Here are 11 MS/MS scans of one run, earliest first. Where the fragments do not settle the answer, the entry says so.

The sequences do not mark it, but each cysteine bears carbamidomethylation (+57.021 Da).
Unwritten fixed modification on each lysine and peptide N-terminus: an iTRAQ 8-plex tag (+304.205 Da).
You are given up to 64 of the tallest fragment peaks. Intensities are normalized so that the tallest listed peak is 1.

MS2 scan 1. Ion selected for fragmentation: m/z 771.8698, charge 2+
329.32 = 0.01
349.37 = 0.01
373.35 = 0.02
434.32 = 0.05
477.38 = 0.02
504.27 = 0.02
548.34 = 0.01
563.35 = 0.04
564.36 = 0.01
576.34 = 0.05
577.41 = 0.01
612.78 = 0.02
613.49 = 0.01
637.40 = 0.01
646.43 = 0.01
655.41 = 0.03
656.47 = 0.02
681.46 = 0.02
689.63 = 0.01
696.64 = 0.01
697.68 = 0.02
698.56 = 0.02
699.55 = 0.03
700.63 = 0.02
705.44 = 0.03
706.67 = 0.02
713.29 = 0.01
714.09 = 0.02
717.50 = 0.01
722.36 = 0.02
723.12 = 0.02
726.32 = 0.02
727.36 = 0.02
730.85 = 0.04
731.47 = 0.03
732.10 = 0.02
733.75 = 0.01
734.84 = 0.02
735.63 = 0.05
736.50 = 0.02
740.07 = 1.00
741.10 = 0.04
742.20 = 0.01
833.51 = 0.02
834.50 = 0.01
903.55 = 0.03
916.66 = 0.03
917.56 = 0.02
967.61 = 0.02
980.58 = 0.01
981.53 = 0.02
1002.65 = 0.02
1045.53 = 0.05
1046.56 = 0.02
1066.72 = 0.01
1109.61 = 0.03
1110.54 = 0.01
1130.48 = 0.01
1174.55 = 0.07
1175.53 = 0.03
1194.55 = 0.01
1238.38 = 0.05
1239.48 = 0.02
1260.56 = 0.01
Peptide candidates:
#1 Q(+0.98)EM(+15.99)QEVQSSR (confidence 85%)
Theoretical neutral mass: 1541.7298 Da
Interpreted peaks: 434.32 = b_1+ | 563.35 = b_2+ | 564.36 = b_2+ 13C | 576.34 = y_5+ | 577.41 = y_5+ 13C | 705.44 = y_6+ | 1109.61 = y_9+ | 1110.54 = y_9+ 13C

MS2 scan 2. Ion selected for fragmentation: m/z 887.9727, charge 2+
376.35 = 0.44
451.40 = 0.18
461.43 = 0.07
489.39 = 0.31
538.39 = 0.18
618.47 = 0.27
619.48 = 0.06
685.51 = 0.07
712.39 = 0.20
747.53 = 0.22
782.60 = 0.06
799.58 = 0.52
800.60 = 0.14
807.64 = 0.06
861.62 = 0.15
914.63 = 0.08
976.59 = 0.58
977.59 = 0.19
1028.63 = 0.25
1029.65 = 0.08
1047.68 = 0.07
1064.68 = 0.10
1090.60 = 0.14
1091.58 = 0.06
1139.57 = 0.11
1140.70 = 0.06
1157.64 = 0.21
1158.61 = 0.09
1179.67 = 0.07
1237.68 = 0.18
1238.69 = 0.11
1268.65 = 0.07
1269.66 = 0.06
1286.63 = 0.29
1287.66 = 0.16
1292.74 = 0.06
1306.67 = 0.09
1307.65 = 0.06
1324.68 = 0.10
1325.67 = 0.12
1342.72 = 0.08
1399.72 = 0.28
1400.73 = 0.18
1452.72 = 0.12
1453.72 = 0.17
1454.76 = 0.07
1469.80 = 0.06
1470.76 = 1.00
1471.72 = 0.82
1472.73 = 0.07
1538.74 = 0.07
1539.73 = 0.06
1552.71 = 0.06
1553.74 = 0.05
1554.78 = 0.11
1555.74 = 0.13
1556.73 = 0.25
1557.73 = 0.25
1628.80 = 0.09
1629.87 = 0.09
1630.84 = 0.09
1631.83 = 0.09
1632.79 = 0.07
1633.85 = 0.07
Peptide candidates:
#1 AIEENN(+0.98)NFSK (confidence 50%)
#2 ALEENN(+0.98)NFSK (confidence 50%)
Interpreted peaks for the leading candidate: 376.35 = b_1+ | 451.40 = y_1+ | 461.43 = a_2+ | 489.39 = b_2+ | 538.39 = y_2+ | 618.47 = b_3+ | 619.48 = b_3+ 13C | 685.51 = y_3+ | 747.53 = b_4+ | 782.60 = y_4-NH3+ | 799.58 = y_4+ | 800.60 = y_4+ 13C | 861.62 = b_5+ | 914.63 = y_5+ | 976.59 = b_6+ | 977.59 = b_6+ 13C | 1028.63 = y_6+ | 1029.65 = y_6+ 13C | 1090.60 = b_7+ | 1091.58 = b_7+ 13C | 1139.57 = y_7-H2O+ | 1157.64 = y_7+ | 1158.61 = y_7+ 13C | 1237.68 = b_8+ | 1238.69 = b_8+ 13C | 1268.65 = y_8-H2O+ | 1286.63 = y_8+ | 1287.66 = y_8+ 13C | 1306.67 = b_9-H2O+ | 1324.68 = b_9+ | 1399.72 = y_9+ | 1400.73 = y_9+ 13C

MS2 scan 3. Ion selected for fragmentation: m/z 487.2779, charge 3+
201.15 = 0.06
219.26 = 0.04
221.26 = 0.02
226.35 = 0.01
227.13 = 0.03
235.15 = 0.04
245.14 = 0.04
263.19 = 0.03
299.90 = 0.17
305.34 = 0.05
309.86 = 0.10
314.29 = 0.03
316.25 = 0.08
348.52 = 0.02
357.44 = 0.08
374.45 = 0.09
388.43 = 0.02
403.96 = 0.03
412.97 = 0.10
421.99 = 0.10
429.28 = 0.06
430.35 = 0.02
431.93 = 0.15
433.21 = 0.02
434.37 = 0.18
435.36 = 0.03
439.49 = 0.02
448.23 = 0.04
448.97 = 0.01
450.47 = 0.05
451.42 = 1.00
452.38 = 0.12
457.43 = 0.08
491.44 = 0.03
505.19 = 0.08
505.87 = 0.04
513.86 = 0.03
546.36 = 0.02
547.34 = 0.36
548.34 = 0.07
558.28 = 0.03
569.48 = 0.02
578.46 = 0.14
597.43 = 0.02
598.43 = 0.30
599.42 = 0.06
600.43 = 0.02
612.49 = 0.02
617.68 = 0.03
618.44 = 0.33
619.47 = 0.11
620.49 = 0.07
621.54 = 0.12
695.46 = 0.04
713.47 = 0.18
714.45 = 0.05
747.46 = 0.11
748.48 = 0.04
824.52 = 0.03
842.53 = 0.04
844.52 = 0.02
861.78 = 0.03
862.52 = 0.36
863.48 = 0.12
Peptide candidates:
#1 EIAQ(+0.98)DFK (confidence 99%)
Theoretical neutral mass: 1458.8180 Da
Interpreted peaks: 299.90 = y_2++ | 309.86 = b_3++ | 357.44 = y_3++ | 374.45 = b_4++ | 412.97 = y_4-H2O++ | 421.99 = y_4++ | 431.93 = b_5++ | 434.37 = b_1+ or y_1-NH3+ | 451.42 = y_1+ | 452.38 = y_1+ 13C | 457.43 = y_5++ | 513.86 = y_6++ | 547.34 = b_2+ | 548.34 = b_2+ 13C | 598.43 = y_2+ | 599.42 = y_2+ 13C | 618.44 = b_3+ | 619.47 = b_3+ 13C | 695.46 = y_3-H2O+ | 713.47 = y_3+ | 714.45 = y_3+ 13C | 747.46 = b_4+ | 748.48 = b_4+ 13C | 824.52 = y_4-H2O+ | 842.53 = y_4+ | 862.52 = b_5+ | 863.48 = b_5+ 13C

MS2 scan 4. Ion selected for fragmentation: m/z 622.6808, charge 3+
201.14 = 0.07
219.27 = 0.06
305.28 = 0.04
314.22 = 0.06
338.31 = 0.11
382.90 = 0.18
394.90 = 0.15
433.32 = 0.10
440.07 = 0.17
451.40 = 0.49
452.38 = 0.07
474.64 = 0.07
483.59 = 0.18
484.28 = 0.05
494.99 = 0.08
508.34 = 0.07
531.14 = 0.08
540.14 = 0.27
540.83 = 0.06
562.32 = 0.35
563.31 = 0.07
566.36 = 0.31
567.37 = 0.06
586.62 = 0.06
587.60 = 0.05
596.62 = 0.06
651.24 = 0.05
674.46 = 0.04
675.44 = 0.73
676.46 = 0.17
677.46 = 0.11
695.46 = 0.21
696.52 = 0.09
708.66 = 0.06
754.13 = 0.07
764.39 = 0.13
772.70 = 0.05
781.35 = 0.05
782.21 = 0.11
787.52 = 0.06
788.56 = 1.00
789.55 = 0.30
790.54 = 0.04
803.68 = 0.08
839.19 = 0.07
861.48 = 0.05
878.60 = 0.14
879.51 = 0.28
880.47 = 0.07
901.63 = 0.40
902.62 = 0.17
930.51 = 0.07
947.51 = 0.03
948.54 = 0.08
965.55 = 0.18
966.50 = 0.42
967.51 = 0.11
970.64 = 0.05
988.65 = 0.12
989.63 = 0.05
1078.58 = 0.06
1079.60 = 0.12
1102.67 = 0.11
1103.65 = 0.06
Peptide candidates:
#1 QELILSNS(-18.01)EDK (confidence 90%)
Theoretical neutral mass: 1865.0356 Da
Interpreted peaks: 338.31 = b_3++ | 382.90 = y_4++ | 394.90 = b_4++ | 433.32 = b_1+ | 440.07 = y_5++ | 451.40 = y_1+ | 452.38 = y_1+ 13C | 483.59 = y_6++ | 494.99 = b_6++ | 540.14 = y_7++ | 562.32 = b_2+ | 563.31 = b_2+ 13C | 566.36 = y_2+ | 567.37 = y_2+ 13C | 586.62 = b_8++ | 596.62 = y_8++ | 675.44 = b_3+ | 676.46 = b_3+ 13C | 695.46 = y_3+ | 696.52 = y_3+ 13C | 764.39 = y_4+ | 788.56 = b_4+ | 789.55 = b_4+ 13C | 861.48 = y_5-NH3+ | 878.60 = y_5+ | 901.63 = b_5+ | 902.62 = b_5+ 13C | 947.51 = y_6-H2O+ | 948.54 = y_6-NH3+ | 965.55 = y_6+ | 970.64 = b_6-H2O+ | 988.65 = b_6+ | 989.63 = b_6+ 13C | 1078.58 = y_7+ | 1102.67 = b_7+ | 1103.65 = b_7+ 13C

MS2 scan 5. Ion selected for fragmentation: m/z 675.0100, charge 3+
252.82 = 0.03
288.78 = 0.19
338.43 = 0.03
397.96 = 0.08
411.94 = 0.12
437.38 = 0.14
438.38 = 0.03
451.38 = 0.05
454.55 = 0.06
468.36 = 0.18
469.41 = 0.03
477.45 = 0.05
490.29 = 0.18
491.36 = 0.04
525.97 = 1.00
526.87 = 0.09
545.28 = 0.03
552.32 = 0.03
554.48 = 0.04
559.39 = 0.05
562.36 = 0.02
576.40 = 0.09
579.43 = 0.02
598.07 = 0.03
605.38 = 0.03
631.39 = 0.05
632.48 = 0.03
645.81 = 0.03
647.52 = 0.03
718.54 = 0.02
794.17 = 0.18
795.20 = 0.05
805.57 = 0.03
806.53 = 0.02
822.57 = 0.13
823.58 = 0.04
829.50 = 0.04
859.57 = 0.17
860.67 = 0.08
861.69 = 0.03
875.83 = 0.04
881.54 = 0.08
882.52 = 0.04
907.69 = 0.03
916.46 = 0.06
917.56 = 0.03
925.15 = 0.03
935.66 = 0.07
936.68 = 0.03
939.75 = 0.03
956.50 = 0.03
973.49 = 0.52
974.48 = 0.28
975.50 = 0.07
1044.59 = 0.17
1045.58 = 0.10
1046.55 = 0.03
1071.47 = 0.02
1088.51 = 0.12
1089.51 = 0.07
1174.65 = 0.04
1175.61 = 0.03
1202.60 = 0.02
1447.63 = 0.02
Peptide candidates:
#1 RDVFLN(+0.98)GSYNDYVR (confidence 99%)
Theoretical neutral mass: 2022.0114 Da
Interpreted peaks: 288.78 = b_2++ | 338.43 = b_3++ | 411.94 = b_4++ | 437.38 = y_3+ | 438.38 = y_3+ 13C | 468.36 = b_5++ | 525.97 = b_6++ | 552.32 = y_4+ | 554.48 = b_7++ | 559.39 = b_2-NH3+ | 576.40 = b_2+ | 598.07 = b_8++ | 647.52 = a_3+ | 794.17 = b_11++ | 805.57 = b_4-NH3+ | 822.57 = b_4+ | 823.58 = b_4+ 13C | 829.50 = y_6+ | 916.46 = y_7+ | 925.15 = b_13++ | 935.66 = b_5+ | 936.68 = b_5+ 13C | 956.50 = y_8-NH3+ | 973.49 = y_8+ | 974.48 = y_8+ 13C | 1071.47 = y_9-NH3+ | 1088.51 = y_9+ | 1089.51 = y_9+ 13C | 1447.63 = y_12+

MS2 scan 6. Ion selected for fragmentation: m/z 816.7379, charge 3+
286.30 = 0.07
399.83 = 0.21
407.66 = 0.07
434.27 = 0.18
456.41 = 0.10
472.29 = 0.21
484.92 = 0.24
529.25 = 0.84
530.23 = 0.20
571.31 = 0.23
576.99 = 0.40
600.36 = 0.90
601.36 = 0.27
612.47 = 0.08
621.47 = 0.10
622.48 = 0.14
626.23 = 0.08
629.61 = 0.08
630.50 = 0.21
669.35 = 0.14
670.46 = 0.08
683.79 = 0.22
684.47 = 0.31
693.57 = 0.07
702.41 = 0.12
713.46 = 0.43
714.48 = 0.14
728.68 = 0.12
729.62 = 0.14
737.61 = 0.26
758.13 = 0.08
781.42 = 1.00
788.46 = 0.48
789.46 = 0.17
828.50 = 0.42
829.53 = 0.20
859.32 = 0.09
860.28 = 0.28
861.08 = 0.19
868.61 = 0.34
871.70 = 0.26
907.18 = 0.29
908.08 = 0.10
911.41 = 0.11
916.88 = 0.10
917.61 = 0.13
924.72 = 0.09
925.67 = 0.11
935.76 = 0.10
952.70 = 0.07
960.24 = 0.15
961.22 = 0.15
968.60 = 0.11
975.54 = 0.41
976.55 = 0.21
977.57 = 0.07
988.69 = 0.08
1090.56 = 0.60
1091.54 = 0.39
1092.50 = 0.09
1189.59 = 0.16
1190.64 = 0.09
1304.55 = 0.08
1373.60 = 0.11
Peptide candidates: no peptide assigned

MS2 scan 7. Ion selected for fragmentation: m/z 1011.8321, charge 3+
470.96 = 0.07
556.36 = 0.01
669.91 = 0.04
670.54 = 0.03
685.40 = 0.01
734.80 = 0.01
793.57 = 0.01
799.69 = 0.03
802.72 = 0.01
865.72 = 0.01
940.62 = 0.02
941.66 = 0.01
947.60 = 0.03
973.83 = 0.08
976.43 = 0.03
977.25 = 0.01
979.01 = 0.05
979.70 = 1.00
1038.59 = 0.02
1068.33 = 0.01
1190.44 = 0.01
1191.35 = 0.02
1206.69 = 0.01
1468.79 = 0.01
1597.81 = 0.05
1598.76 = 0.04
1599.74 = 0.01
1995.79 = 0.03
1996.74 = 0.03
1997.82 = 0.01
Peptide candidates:
#1 LIRDFQEYVEPGEDFPAS(+79.97)PQRR (confidence 95%)
Theoretical neutral mass: 3032.4700 Da
Interpreted peaks: 470.96 = y_8-H3PO4++ | 556.36 = y_4+ | 669.91 = y_12-H3PO4++ | 793.57 = y_7-H3PO4+ | 799.69 = b_10++ | 940.62 = y_8-H3PO4+ | 941.66 = y_8-H3PO4+ 13C | 979.01 = y_16++ | 1206.69 = b_7+ | 1468.79 = b_9+ | 1597.81 = b_10+ | 1598.76 = b_10+ 13C | 1995.79 = b_14+ | 1996.74 = b_14+ 13C

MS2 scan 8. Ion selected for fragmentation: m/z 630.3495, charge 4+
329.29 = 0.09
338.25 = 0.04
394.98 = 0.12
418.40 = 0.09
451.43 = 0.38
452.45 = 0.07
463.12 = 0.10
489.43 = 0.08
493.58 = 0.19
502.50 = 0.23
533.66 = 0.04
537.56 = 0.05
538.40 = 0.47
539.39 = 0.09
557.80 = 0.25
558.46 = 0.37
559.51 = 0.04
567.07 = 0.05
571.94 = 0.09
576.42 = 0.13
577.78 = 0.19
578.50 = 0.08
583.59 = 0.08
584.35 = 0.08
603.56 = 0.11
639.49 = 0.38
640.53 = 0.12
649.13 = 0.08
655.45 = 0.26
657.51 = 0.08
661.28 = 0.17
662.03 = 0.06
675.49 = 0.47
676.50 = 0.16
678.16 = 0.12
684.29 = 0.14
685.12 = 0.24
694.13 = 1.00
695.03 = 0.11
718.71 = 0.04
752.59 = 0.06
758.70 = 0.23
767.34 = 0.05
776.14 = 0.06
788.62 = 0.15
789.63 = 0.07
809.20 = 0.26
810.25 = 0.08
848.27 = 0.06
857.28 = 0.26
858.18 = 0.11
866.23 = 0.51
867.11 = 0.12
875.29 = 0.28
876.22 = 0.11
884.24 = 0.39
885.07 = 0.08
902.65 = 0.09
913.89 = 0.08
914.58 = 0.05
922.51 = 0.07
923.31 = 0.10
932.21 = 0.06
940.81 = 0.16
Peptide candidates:
#1 LASVLNTEPALDSELTSK with a sodium ion in place of a proton (+21.982 Da) (unlocalised) (confidence 90%)
Interpreted peaks: 418.40 = b_1+ | 451.43 = y_1+ | 489.43 = b_2+ | 538.40 = y_2+ | 539.39 = y_2+ 13C | 558.46 = b_3-H2O+ | 559.51 = b_3-H2O+ 13C | 576.42 = b_3+ | 639.49 = y_3+ | 640.53 = y_3+ 13C | 657.51 = b_4-H2O+ | 675.49 = b_4+ | 676.50 = b_4+ 13C | 694.13 = y_10++ | 752.59 = y_4+ | 758.70 = y_11++ | 788.62 = b_5+ | 789.63 = b_5+ 13C | 809.20 = y_12++ | 866.23 = y_13++ | 884.24 = b_14++ | 902.65 = b_6+ | 922.51 = y_14++ | 940.81 = b_15++

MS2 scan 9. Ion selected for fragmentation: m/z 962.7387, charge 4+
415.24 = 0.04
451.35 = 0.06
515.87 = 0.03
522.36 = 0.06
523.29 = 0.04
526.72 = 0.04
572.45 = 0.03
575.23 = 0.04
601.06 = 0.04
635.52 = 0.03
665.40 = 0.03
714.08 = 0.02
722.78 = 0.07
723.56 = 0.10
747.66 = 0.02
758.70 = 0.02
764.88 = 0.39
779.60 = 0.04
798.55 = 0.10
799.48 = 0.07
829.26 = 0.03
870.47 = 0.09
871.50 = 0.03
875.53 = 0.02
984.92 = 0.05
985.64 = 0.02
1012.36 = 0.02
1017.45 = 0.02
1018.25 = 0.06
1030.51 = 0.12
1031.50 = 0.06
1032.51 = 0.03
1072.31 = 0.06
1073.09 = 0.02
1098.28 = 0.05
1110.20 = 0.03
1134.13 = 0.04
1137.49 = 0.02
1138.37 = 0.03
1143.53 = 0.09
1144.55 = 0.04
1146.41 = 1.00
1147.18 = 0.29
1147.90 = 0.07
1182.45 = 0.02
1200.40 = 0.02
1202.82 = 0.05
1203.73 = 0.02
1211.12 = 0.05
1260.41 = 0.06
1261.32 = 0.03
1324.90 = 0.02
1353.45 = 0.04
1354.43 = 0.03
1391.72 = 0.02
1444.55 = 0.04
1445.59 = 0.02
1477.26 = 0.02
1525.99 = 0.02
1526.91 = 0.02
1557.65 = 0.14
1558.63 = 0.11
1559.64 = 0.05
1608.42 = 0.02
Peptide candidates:
#1 W(+31.99)M(+15.99)EACLGEDLPPTTELEEGLRNGVYLAK (confidence 40%)
Interpreted peaks: 451.35 = y_1+ | 522.36 = y_2+ | 635.52 = y_3+ | 764.88 = y_18+++ | 798.55 = y_4+ | 870.47 = b_4+ | 871.50 = b_4+ 13C | 1012.36 = b_5-H2O+ | 1030.51 = b_5+ | 1031.50 = b_5+ 13C | 1143.53 = b_6+ | 1144.55 = b_6+ 13C | 1146.41 = y_18++ | 1202.82 = y_19++ | 1260.41 = y_20++ | 1353.45 = y_22++ | 1444.55 = b_9+ | 1445.59 = b_9+ 13C | 1557.65 = b_10+ | 1558.63 = b_10+ 13C

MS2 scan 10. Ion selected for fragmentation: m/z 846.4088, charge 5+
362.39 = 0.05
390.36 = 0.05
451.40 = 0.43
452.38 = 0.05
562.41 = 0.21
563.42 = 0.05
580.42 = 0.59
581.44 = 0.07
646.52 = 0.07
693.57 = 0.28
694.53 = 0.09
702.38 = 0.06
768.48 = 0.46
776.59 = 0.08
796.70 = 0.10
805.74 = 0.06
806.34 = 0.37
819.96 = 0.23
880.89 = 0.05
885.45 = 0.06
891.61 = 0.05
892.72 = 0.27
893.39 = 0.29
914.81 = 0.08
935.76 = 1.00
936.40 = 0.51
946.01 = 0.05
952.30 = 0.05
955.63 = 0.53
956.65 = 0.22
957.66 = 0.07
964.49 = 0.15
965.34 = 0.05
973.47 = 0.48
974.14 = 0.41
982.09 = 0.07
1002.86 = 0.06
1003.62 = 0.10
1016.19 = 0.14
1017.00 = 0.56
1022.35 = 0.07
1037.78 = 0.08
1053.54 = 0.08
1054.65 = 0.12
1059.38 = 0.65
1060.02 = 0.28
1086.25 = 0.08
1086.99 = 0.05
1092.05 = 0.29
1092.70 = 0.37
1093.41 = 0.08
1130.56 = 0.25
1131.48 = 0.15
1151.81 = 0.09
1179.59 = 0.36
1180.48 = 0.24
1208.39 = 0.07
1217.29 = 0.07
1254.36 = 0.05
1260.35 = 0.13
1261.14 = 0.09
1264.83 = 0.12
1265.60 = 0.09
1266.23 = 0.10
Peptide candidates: not identified

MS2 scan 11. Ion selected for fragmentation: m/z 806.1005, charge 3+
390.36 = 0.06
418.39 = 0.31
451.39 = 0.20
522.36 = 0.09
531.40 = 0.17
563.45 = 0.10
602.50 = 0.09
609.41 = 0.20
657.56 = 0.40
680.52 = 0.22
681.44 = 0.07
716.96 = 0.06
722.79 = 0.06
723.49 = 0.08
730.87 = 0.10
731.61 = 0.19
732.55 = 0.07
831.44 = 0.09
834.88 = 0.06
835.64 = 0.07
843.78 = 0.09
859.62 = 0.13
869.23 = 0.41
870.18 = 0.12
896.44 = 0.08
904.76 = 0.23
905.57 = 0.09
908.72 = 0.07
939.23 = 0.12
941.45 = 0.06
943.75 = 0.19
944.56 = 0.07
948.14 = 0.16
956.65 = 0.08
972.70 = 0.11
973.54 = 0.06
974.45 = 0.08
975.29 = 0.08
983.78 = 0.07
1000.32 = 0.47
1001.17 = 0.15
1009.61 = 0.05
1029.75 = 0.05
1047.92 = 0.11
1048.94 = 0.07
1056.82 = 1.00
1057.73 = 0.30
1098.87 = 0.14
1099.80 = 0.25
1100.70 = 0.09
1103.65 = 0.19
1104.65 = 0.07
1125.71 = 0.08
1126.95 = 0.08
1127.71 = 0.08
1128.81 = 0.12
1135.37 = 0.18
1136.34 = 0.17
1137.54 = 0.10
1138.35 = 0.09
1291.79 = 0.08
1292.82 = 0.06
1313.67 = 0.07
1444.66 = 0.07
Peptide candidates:
#1 LLAEQLGFDFFEASAK + a sodium ion in place of a proton (+21.982 Da) (site open) (confidence 90%)
Interpreted peaks: 390.36 = a_1+ | 418.39 = b_1+ | 451.39 = y_1+ | 522.36 = y_2+ | 531.40 = b_2+ | 602.50 = b_3+ | 609.41 = y_3+ | 657.56 = b_9++ | 680.52 = y_4+ | 681.44 = y_4+ 13C | 730.87 = b_10++ | 731.61 = b_4+ | 732.55 = b_4+ 13C | 843.78 = y_12++ | 859.62 = b_5+ | 869.23 = b_12++ | 904.76 = b_13++ | 939.23 = b_14-H2O++ | 943.75 = y_14++ | 948.14 = b_14++ | 956.65 = y_6+ | 972.70 = b_6+ | 973.54 = b_6+ 13C | 983.78 = b_15++ | 1000.32 = y_15++ | 1029.75 = b_7+ | 1103.65 = y_7+ | 1104.65 = y_7+ 13C | 1313.67 = b_9+ | 1444.66 = y_10+

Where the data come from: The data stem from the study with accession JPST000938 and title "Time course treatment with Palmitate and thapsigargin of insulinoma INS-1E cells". The material is from Rattus rattus. Sample details: material: INS-1E insulinoma cells; strain: INS-1E. Enzyme used for proteolysis: trypsin. Spectra from LTQ Orbitrap Velos, fragmentation method CID. Fragments were measured at unit resolution, so match them within 0.5 m/z.